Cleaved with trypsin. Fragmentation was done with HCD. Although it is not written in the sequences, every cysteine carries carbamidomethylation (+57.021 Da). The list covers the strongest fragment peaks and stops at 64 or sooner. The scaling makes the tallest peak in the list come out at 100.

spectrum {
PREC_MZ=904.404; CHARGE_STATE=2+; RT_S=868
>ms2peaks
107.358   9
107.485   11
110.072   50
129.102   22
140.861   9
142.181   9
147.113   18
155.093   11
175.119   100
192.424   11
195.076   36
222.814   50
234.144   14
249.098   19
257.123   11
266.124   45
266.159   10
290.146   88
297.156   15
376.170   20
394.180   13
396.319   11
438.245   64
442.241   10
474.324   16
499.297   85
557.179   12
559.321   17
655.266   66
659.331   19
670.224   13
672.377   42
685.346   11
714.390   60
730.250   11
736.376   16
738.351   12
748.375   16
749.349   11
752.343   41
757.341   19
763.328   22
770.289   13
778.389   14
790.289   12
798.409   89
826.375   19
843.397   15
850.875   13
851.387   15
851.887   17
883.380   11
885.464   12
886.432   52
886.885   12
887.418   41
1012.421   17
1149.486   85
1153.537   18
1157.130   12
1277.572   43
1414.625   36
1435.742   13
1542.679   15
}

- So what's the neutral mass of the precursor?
  1806.793 Da [(m/z − 1.00728) × 2].

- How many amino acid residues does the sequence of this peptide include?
  The peptide is 14 residues long.

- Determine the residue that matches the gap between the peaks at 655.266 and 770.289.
  The match is aspartate (D): gap 115.023, residue mass 115.027.

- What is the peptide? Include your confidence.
    HQQHKHEIDSYDDR | very likely

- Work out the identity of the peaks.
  [(110.07, "imm(H)"), (175.12, "y1"), (249.10, "b2-NH3"), (257.12, "internal QQ"), (266.12, "b2"), (266.16, "internal HK"), (290.15, "y2"), (376.17, "b3-H2O"), (394.18, "b3"), (655.27, "y5"), (659.33, "b5"), (763.33, "y12-NH3^2"), (770.29, "y6"), (778.39, "b6-H2O"), (883.38, "y7"), (1012.42, "y8"), (1149.49, "y9"), (1153.54, "b9"), (1277.57, "y10"), (1414.63, "y11"), (1542.68, "y12")]